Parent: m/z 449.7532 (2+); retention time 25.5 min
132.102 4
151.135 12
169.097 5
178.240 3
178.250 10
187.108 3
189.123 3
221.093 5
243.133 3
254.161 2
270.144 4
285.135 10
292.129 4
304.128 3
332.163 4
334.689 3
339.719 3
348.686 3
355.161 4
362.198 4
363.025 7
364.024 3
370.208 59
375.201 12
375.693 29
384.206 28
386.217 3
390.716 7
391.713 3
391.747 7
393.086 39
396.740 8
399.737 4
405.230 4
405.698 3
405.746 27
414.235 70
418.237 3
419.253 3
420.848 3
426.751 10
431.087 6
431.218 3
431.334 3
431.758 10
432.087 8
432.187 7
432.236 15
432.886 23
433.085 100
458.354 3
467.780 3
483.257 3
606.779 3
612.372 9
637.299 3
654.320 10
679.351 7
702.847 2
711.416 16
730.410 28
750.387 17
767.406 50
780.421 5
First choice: APGEKGNIL (firm, 99%)
Modifications: none
Monoisotopic mass: 897.4920 Da
Mass error: -0.1 ppm
Cleavages seen: 6 of 8
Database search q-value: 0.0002
Observed mass: 897.492 Da
Order not fixed by the main ion series: G3-E4, G6-N7
Ions assigned:
132.10 → y(1)
169.10 → b(2)
355.16 → b(4)
375.20 → b(8)-H2O++
375.69 → b(8)-NH3++
384.21 → b(8)++
405.23 → y(8)-H2O++
414.24 → y(8)++
483.26 → b(5)
637.30 → b(7)-NH3
654.32 → b(7)
730.41 → y(7)
767.41 → b(8)

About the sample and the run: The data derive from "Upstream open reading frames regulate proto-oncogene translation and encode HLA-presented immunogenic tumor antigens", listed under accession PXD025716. Organism: Homo sapiens. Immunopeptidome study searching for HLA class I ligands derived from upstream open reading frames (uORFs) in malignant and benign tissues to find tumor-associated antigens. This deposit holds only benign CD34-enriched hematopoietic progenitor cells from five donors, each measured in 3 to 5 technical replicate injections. Conditions of this sample: material: CD34-enriched hematopoietic progenitor cells from mobilized blood; clinical group: benign (no hematological malignancy); extract: HLA class I peptides (W6/32 immunoaffinity); method: nano-LC-MS/MS, Orbitrap Fusion Lumos, CID, positive. Measurement was carried out with no protease digestion. Fragmentation by CID.